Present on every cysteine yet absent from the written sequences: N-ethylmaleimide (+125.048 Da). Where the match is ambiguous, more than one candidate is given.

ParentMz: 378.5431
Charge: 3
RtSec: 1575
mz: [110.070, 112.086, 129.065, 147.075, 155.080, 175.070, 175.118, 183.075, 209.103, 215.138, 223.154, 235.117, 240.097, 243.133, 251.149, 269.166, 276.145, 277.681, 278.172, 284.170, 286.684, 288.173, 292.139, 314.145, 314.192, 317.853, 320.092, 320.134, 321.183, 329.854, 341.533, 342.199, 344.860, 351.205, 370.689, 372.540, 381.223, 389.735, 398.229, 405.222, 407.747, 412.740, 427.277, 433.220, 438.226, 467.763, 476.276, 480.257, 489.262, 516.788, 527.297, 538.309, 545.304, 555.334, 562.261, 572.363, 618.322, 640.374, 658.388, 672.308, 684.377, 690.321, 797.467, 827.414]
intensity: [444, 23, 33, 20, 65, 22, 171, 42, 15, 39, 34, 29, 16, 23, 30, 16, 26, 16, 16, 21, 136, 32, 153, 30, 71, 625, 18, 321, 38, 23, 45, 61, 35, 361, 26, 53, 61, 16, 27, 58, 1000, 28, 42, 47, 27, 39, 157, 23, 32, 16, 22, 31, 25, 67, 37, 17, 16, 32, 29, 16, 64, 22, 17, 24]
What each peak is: y1 175.118 | y4 572.363 | y4^2 286.684 | y5^2 351.205 | y6^2 407.747 | y7^2 476.276 | y7^3 317.853 | y8^3 341.533 | b2 183.075 | b3 320.134 | b4 433.220 | b5 562.261 | b6 690.321 | b8^2 480.257 | y2-NH3 314.192 | y3-NH3 427.277 | y4-NH3 555.334 | y4-NH3^2 278.172 | y5-NH3 684.377 | y5-H2O^2 342.199 | y6-NH3 797.467 | y7-NH3^2 467.763 | b6-H2O 672.308 | a2 155.080 | a3 292.139 | a4 405.222 | precursor-H2O^3 372.540 | int(AH) 209.103 | int(LE-CO) 215.138 | int(HL-CO) 223.154 | int(LE) 243.133 | int(HL) 251.149 | Imm-H 110.070 | Imm-R-NH3 112.086
Best hit: [Gln->pyro-Glu]-QAHLEQIRR
Posterior probability: 0.99
Mods: cyclisation to pyroglutamate on the N-terminus; Elemental formula: C48H80N18O14; Monoisotopic mass: 1132.6101 Da; Precursor mass error: -2.4 ppm; Bonds covered: 7 of 8; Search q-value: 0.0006; Precursor neutral mass: 1132.607 Da; Stretches of unproven order: I7-R8

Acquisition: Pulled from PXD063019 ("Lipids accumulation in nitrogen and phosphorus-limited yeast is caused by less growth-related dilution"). Species in the dataset: Yarrowia lipolytica and Rhodotorula toruloides. Experimental condition: strain: IFO0880; material: cells; method: label-free data-dependent acquisition, Orbitrap Fusion Lumos. The digesting enzyme was trypsin. Fragmentation was carried out by HCD.